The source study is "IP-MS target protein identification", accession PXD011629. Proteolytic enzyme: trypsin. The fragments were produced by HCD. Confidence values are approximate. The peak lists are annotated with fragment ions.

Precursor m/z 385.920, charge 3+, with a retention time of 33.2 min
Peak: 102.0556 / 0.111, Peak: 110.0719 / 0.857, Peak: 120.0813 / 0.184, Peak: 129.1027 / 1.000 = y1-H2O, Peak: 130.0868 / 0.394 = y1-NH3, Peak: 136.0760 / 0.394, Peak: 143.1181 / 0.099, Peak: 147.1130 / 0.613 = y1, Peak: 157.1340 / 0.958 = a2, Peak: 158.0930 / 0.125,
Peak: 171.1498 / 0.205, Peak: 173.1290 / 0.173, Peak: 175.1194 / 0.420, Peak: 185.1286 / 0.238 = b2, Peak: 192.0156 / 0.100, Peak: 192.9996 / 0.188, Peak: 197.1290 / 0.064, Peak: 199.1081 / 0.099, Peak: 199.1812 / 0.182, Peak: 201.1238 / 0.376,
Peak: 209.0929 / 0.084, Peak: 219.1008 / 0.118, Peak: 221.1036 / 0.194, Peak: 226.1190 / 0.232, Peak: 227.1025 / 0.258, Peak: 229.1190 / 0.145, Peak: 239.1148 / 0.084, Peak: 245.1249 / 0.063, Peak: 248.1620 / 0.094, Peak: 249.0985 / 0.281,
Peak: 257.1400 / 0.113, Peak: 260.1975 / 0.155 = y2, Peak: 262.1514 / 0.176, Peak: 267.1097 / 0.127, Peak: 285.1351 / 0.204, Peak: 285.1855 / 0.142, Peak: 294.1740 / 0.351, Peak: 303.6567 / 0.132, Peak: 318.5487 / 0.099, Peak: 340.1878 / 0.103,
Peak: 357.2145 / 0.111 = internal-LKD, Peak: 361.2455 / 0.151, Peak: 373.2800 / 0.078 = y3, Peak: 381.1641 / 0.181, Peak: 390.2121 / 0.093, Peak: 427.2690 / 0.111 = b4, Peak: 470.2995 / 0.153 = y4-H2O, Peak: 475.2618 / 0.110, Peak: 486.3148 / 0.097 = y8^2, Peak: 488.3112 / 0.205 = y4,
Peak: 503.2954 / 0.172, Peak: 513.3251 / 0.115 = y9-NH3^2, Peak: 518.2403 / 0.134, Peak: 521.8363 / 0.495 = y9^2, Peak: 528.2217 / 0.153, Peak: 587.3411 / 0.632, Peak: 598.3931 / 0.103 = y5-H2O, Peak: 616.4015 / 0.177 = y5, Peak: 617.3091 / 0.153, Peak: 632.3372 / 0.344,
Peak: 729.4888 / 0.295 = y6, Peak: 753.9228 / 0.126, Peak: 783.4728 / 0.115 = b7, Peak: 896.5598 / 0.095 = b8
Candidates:
- LANKLKDIIK, 0.99
Modified residues: none | Chemical formula: C53H98N14O14 | Matched intensity: 38% | Cleavages seen: 8 of 9 | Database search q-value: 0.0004 | Protein match: SWI/SNF complex subunit SMARCC1 (SMARCC1, Q92922) | Residues: 180-189 | Species: Homo sapiens | Measured neutral mass: 1154.738 Da | Residues the ladder does not order: N3-K4